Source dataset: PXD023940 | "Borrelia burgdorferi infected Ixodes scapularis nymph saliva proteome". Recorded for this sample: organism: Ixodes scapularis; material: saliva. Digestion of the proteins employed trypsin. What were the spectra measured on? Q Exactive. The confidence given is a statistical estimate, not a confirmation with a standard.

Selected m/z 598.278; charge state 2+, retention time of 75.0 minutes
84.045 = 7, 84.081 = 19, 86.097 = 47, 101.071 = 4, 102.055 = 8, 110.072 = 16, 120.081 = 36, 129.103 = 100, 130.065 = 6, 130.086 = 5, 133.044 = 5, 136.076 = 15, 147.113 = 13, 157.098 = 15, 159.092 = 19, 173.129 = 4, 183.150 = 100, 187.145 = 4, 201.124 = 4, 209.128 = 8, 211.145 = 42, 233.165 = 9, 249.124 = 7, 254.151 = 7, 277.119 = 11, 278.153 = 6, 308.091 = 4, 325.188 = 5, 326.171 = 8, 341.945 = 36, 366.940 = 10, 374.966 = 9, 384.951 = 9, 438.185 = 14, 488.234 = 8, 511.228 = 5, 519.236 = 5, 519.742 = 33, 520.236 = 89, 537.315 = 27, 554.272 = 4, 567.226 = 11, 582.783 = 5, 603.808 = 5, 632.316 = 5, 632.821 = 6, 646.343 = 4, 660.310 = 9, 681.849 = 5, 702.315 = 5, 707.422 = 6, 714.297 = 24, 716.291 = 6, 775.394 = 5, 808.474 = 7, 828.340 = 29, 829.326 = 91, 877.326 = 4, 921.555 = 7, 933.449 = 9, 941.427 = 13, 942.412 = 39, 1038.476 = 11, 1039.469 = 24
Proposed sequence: GVPLN(deam)FEC(cam)MK [very strong]
Mods: deamidation on N5 and carbamidomethylation on C8
Molecular formula: C52H82N12O16S2
Explained intensity: 66%
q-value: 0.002
Order not shown by the fragments: G1-V2
Explained peaks:
* 183.150 = internal PL-CO
* 129.103 = a_2
* 829.326 = y_6
* 520.236 = y_8^2
* 86.097 = immonium L/I
* 211.145 = internal PL
* 942.412 = y_7
* 120.081 = immonium F
* 714.297 = y_5
* 1039.469 = y_8
* 84.081 = immonium K-NH3
* 157.098 = b_2
* 438.185 = y_3
* 147.113 = y_1
* 567.226 = y_4
* 277.119 = internal FE
* 326.171 = internal PLN(deam)
* 102.055 = immonium E
* 84.045 = immonium E-H2O
* 254.151 = b_3
* 249.124 = internal FE-CO
* 278.153 = y_2
* 130.086 = y_1-NH3
* 133.044 = immonium C(cam)
* 511.228 = y_8-H2O^2